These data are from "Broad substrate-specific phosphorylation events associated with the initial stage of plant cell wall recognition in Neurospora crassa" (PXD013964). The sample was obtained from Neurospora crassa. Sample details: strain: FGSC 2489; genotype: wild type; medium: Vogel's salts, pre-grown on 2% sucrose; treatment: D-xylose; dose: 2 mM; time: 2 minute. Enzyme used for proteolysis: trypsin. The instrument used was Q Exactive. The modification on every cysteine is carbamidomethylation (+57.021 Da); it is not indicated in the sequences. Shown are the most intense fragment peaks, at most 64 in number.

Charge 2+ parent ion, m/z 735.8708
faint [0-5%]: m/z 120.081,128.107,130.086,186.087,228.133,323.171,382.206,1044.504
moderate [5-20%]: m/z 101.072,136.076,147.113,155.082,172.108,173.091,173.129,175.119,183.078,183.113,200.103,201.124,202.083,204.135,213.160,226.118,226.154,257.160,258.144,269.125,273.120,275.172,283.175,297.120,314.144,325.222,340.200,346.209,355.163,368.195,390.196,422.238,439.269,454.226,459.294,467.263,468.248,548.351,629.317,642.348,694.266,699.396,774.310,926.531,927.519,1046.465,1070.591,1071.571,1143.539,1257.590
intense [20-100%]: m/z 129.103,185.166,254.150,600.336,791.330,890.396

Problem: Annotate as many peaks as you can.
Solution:
147.11  y1 +K
275.17  y2 +Q
390.20  y3 +D
600.34  y5 +PL
699.40  y6 +V
1044.50  y9 +DTE
200.10  b2 +QA
314.14  b3 +N
129.10  y1-H2O
130.09  y1-NH3
257.16  y2-H2O
258.14  y2-NH3
183.08  b2-NH3
297.12  b3-NH3
101.07  a1
172.11  a2

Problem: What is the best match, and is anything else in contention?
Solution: QANLDTEVPLDQK - 0.90

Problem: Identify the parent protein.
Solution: Protein bli-3 (bli-3, Q01358), residues 21 to 33.

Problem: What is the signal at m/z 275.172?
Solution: At m/z 275.172: y2, corresponding to the last 2 residues (QK), charge 1+.